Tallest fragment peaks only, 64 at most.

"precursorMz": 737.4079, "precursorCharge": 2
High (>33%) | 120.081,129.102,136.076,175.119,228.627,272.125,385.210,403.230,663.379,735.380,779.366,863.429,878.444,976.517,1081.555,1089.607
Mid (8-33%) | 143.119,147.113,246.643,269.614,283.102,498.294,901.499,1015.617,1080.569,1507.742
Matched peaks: {"120.08": "imm. F", "175.12": "y1", "272.13": "b3", "385.21": "b4", "498.29": "b5", "735.38": "y6", "976.52": "y8", "1089.61": "y9"}
Shortlist:
* (+42.01)-TGALLLQGFIQDR - 0.85
Modifications: acetylation on the N-terminus
Elemental formula: C66H108N18O20
Calculated monoisotopic mass: 1472.7987 Da
Error: +1.7 ppm
Explained intensity: 40%
Bonds covered: 5 of 12
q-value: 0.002
Protein match: Apoptosis regulator BAX (BAX, Q07812)
Position in protein: 22-34
Species: Homo sapiens
Precursor neutral mass: 1472.801 Da
Order not shown by the fragments: T1-A3, L6-Q7, G8-D12

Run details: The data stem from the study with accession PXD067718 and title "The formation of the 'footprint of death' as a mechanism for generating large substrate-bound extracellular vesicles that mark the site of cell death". Sample from Homo sapiens. Experimental condition: strain: A431; treatment: BH3-mimetic cocktail (ABT-737 plus S63845); dose: 2.5 µM ABT-737, 0.5 µM S63845. The proteins were cleaved with trypsin. Fragmentation: HCD; instrument: Orbitrap Eclipse.